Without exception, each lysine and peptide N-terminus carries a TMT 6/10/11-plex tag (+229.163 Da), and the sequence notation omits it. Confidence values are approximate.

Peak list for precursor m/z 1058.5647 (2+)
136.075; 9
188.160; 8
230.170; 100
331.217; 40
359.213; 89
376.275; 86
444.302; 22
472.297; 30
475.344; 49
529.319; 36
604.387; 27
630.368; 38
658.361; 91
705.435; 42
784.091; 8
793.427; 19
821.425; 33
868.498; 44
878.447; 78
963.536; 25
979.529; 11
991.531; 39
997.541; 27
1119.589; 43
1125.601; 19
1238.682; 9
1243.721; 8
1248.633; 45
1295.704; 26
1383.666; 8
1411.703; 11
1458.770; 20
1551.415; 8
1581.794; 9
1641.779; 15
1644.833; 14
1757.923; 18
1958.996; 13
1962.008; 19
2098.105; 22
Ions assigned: 376.275 (y1), 475.344 (y2), 604.387 (y3), 705.435 (y4), 868.498 (y5), 997.541 (y6), 1125.601 (y7), 1238.682 (y8), 1295.704 (y9), 1458.770 (y10), 1644.833 (y12), 1757.923 (y13), 359.213 (b1), 472.297 (b2), 529.319 (b3), 658.361 (b4), 821.425 (b5), 878.447 (b6), 991.531 (b7), 1119.589 (b8), 1248.633 (b9), 1411.703 (b10), 1641.779 (b12), 979.529 (y6-H2O), 331.217 (a1), 444.302 (a2), 630.368 (a4), 793.427 (a5), 963.536 (a7), 136.075 (imm Y), 230.170 (whole tag)
Possible sequences:
#1 ELGEYGLQEYTEVK, near certain, 99%
Molecular formula: C90[13C]8H152N18[15N]2O31; Theoretical neutral mass: 2115.1141 Da; Mass error: +0.3 ppm; Backbone bonds with an ion: 13 of 13; Organism: Canis lupus

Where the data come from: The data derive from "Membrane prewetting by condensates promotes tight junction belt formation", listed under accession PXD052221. Species: Canis lupus familiaris. Sample details: strain: MDCK-II. The protease used was trypsin. MS used: Orbitrap Fusion Lumos.